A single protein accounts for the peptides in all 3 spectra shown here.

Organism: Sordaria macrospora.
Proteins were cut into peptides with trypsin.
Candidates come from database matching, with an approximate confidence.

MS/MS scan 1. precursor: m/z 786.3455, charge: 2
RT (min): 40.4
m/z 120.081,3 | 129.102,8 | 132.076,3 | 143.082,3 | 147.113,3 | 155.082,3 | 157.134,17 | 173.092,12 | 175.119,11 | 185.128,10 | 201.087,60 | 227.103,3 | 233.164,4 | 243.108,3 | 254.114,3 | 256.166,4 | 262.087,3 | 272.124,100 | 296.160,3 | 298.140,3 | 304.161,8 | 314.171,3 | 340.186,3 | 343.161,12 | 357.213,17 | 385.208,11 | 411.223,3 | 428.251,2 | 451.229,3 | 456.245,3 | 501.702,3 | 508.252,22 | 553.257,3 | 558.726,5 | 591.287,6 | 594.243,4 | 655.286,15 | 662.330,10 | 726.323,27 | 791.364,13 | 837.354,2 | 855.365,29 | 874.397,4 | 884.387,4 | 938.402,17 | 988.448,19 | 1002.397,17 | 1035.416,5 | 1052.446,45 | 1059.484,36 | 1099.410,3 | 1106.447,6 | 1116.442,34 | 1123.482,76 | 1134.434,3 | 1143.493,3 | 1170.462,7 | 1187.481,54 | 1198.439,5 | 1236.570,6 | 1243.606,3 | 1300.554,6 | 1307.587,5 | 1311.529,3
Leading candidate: AEAIANM[Oxidation]EAM[Oxidation]GFER 0.99
Fragment ions: 272.124: b3+, 1123.482: y10-CH4SO+, 201.087: b2+, 1187.481: y10+, 1052.446: y9-CH4SO+, 1116.442: y9+, 855.365: y7+, 726.323: y6+, 508.252: y4+, 1002.397: y8+, 938.402: y8-CH4SO+, 357.213: a4+, 157.134: internal-AI-CO, 655.286: y5+, 791.364: y7-CH4SO+, 173.092: a2+, 175.119: y1+, 385.208: b4+, 185.128: internal-AI, 662.330: y6-CH4SO+, 304.161: y2+, 1170.462: y10-NH3+, 1236.570: y11-CH4SO+, 591.287: y5-CH4SO+, 1300.554: y11+, 558.726: y9++, 256.166: internal-AIA, 594.243: y10++, 1099.410: y9-NH3+, 254.114: b3-H2O+, 451.229: y3+, 262.087: internal-NM[Oxidation], 501.702: y8++, 314.171: internal-EAI, 553.257: b6-NH3+, 120.081: immonium F, 296.160: internal-EAI-H2O, 456.245: b5+, 428.251: a5+, 837.354: y7-H2O+

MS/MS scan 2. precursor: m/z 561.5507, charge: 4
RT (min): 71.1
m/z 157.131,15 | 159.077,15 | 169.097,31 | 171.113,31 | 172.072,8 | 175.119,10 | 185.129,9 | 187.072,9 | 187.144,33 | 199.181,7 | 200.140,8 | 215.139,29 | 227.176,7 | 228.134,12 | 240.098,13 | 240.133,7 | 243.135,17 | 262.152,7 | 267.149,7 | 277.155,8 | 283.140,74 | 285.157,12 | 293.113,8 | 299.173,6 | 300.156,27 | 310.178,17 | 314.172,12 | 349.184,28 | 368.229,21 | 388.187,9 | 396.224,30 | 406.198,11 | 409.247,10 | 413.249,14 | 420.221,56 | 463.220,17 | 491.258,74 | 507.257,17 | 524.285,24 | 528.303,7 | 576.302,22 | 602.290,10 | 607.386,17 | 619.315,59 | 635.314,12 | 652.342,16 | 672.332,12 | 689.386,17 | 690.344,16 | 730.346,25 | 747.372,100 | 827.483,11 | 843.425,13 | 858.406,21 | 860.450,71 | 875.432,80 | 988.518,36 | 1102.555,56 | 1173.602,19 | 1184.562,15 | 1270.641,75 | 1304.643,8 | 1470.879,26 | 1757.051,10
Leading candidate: AVEYLLNGIPANLQQQAASSR 0.99
Fragment ions: 747.372: y7+, 875.432: y8+, 1270.641: y12+, 491.258: y5+, 283.140: internal-PAN, 860.450: b8+, 619.315: y6+, 1102.555: y10+, 420.221: y4+, 988.518: y9+, 171.113: b2+, 169.097: internal-PA, 396.224: internal-IPAN, 349.184: y3+, 300.156: b3+, 730.346: y7-NH3+, 524.285: internal-PANLQ, 576.302: b5+, 858.406: y8-NH3+, 1173.602: y11+, 689.386: b6+, 463.220: b4+, 652.342: internal-PANLQQ, 159.077: internal-AS, 843.425: b8-NH3+, 228.134: internal-LN, 285.157: internal-LNG, 406.198: internal-EYL, 602.290: y6-NH3+, 175.119: y1+, 388.187: internal-EYL-H2O, 172.072: internal-NG, 200.140: internal-LN-CO, 277.155: internal-YL, 293.113: internal-EY, 262.152: y2+, 227.176: internal-LL, 199.181: internal-LL-CO, 299.173: internal-ANL

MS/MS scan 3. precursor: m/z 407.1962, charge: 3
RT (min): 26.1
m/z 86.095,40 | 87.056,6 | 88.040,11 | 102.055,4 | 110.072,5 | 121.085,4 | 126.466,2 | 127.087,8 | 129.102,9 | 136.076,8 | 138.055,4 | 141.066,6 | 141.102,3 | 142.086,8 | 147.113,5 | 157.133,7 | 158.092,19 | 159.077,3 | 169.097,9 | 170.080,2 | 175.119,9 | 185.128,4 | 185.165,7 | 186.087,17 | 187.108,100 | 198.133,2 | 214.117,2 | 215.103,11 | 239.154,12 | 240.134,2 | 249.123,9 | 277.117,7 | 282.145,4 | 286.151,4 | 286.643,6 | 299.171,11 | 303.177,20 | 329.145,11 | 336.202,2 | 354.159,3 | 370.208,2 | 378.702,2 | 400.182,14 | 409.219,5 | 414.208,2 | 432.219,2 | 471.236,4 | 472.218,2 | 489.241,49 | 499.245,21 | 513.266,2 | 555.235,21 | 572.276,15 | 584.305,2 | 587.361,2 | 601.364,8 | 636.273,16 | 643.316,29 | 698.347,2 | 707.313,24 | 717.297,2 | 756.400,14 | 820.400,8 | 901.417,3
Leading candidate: DVNALAM[Oxidation]GEQR 0.99
Fragment ions: 187.108: a2+, 489.241: y4+, 86.095: immonium L/I, 643.316: y6-CH4SO+, 707.313: y6+, 303.177: y2+, 158.092: y1-NH3+, 186.087: internal-NA, 636.273: y5+, 572.276: y5-CH4SO+, 400.182: b4+, 756.400: y7-CH4SO+, 329.145: b3+, 88.040: a1+, 299.171: internal-NAL, 215.103: b2+, 175.119: y1+, 820.400: y7+, 157.133: internal-AL-CO, 87.056: immonium N, 471.236: y4-H2O+, 286.151: y2-NH3+, 185.128: internal-AL, 102.055: immonium E, 354.159: y6++, 214.117: internal-VN, 513.266: b5+, 432.219: y3+, 584.305: b6+, 370.208: internal-NALA, 414.208: y3-H2O+, 472.218: y4-NH3+

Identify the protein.
UV excision repair protein RAD23 (SMACR_02013, A0A8S8ZUM0).

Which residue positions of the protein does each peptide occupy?
DVNALAMGEQR (141-151), AEAIANMEAMGFER (152-165), AVEYLLNGIPANLQQQAASSR (182-202).

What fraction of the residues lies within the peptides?
Covered residues: 46/395 (12%).